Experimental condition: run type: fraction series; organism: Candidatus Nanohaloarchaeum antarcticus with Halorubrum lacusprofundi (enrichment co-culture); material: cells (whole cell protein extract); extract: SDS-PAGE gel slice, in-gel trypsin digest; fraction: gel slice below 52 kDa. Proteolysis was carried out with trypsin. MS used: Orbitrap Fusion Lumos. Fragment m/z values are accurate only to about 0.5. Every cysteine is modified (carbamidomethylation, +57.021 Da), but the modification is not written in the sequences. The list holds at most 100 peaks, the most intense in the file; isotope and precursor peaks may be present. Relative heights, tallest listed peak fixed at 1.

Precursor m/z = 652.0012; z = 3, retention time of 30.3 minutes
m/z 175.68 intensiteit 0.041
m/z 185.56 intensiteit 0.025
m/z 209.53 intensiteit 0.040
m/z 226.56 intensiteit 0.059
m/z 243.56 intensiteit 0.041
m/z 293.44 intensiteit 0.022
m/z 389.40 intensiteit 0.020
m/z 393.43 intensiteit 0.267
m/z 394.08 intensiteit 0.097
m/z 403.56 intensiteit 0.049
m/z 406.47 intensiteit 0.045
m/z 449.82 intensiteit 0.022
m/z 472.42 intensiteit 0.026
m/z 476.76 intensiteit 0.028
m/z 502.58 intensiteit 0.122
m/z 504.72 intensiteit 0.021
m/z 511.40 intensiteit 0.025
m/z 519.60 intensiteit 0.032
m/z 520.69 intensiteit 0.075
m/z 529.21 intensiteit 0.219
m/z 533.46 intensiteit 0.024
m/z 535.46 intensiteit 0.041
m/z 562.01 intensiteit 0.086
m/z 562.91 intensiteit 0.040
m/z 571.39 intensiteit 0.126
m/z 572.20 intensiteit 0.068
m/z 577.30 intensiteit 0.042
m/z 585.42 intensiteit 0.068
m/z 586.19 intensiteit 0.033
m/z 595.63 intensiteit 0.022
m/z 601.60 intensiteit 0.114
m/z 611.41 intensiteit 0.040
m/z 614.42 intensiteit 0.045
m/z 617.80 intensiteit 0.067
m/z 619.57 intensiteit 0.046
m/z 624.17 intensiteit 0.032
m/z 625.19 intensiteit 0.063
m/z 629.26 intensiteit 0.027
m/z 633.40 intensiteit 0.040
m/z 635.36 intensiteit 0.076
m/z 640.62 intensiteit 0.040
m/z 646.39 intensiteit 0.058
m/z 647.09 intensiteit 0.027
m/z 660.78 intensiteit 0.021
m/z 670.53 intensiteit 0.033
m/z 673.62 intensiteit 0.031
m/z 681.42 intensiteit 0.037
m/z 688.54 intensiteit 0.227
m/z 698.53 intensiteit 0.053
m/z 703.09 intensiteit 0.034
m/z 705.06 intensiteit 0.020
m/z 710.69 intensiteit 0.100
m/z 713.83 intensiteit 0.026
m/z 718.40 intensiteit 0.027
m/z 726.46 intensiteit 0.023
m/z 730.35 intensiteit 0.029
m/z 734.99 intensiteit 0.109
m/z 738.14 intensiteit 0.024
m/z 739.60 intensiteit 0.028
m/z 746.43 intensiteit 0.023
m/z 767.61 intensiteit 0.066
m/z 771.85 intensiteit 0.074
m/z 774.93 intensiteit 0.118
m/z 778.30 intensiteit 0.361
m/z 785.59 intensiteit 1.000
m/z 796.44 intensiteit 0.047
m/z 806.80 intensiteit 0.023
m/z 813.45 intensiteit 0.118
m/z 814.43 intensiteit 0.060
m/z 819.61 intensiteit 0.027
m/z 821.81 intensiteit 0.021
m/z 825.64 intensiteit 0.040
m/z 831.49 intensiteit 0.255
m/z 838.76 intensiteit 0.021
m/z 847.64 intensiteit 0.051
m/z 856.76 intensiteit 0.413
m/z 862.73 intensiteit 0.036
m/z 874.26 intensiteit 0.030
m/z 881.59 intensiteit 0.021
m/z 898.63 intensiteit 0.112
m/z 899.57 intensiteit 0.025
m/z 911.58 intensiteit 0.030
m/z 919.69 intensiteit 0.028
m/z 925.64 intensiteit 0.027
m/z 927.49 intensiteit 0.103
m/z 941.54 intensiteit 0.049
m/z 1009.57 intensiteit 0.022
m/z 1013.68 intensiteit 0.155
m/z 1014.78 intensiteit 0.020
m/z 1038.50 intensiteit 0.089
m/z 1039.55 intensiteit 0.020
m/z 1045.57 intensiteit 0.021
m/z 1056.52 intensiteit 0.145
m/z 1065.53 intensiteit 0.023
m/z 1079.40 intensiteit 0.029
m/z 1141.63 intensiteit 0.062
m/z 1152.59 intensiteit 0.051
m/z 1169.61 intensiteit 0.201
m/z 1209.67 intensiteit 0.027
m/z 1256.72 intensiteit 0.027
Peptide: NKYEYDKDIPSVVLDR
Estimated confidence: 99%
Also possible: nothing close
Mods: none
Molecular formula: C87H136N22O29
Share of listed intensity explained: 52%
Backbone bonds with an ion: 11 of 15
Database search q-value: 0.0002
Order not fixed by the main ion series: N1-K2, V13-R16
Annotation: 502.58 (y4+), 601.60 (y5+), 688.54 (y6+), 785.59 (y7+), 393.43 (y7++), 898.63 (y8+), 1013.68 (y9+), 571.39 (y10++), 1256.72 (y11+), 710.69 (y12++), 774.93 (y13++), 856.76 (y14++), 813.45 (b6+), 941.54 (b7+), 1056.52 (b8+), 529.21 (b8++), 1169.61 (b9+), 585.42 (b9++), 681.42 (b5-NH3+), 796.44 (b6-NH3+), 1038.50 (b8-H2O+), 814.43 (b6+ 13C), 899.57 (y8+ 13C), 1014.78 (y9+ 13C)